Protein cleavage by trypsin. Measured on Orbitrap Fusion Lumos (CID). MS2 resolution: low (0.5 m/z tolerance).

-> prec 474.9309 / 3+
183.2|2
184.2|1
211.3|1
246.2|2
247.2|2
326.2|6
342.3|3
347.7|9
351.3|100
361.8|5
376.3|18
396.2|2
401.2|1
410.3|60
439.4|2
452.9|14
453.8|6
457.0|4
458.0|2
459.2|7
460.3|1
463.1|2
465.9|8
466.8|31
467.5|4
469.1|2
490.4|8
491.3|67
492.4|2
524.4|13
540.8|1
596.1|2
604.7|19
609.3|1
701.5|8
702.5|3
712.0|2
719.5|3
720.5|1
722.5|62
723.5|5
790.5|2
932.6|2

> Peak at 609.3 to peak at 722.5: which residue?
The interval measures 113.2 and matches leucine or isoleucine (L/I), residue mass 113.1.

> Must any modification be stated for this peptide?
Yes, as follows: a TMT 6/10/11-plex tag on K10.

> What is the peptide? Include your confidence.
1) DVQHELPLDK(tmt) | high

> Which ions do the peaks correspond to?
351.3 = y4^2, 491.3 = y2, 722.5 = b6, 410.3 = b7^2, 466.8 = b8^2, 604.7 = y8^2 or y3, 376.3 = y1, 524.4 = b9^2, 701.5 = y4, 326.2 = b3-NH3, 361.8 = b6^2, 723.5 = b6 isotope, 702.5 = y4 isotope, 246.2 = y2^2, 469.1 = precursor-H2O^3, 492.4 = y2 isotope, 932.6 = b8, 609.3 = b5

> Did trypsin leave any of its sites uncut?
No.

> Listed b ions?
b5, b6, b7, b8 and b9.

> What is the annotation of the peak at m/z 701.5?
The ion y4 gives the peak at m/z 701.5; it corresponds to the last 4 residues (PLDK), charge 1+.